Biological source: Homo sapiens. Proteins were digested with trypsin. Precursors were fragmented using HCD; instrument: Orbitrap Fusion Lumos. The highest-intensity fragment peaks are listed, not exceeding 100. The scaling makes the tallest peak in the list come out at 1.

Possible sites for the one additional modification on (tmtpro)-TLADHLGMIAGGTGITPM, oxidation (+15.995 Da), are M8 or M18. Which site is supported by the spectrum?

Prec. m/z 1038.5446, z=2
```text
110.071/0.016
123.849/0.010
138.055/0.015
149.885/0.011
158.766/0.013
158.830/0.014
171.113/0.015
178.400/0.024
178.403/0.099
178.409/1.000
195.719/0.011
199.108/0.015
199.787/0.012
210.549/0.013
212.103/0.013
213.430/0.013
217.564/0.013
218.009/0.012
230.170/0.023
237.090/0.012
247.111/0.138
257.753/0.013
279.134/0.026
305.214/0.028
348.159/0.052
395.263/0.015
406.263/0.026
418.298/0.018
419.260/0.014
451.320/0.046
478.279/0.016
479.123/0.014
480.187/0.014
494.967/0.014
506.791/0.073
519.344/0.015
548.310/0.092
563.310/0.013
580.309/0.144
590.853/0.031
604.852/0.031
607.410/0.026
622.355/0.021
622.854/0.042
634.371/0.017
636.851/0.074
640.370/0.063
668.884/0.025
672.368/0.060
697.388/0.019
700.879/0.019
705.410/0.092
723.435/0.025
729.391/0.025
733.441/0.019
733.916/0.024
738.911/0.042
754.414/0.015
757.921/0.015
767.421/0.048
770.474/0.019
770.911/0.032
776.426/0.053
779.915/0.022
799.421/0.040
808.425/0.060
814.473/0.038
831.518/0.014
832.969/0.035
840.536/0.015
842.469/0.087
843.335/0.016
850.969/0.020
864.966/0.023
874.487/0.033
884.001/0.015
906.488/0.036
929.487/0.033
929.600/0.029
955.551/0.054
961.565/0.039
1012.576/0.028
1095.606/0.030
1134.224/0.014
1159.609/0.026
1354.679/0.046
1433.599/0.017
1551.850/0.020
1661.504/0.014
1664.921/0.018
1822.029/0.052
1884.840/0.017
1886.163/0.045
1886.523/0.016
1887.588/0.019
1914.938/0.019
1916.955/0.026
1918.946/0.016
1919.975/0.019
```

The site turns out to be M8: (tmtpro)-TLADHLGM(ox)IAGGTGITPM. The ions y2 at 247.111, b9^2 at 636.851 and b10^2 at 672.368 fit M8 and not M18.

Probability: 0.99
Matched peaks:
110.071: immonium H
247.111: y2
305.214: whole tag
348.159: y3
406.263: b1
519.344: b2
636.851: b9^2
672.368: b10^2
700.879: b11^2
705.410: b4
729.391: b12^2
770.911: b13-18^2
779.915: b13^2
799.421: b14-18^2
808.425: b14^2
814.473: a5
842.469: b5
864.966: b15^2
906.488: b16-18^2
955.551: b6
1012.576: b7
1095.606: b8-64
1159.609: b8
1551.850: b14-64
1664.921: b15-64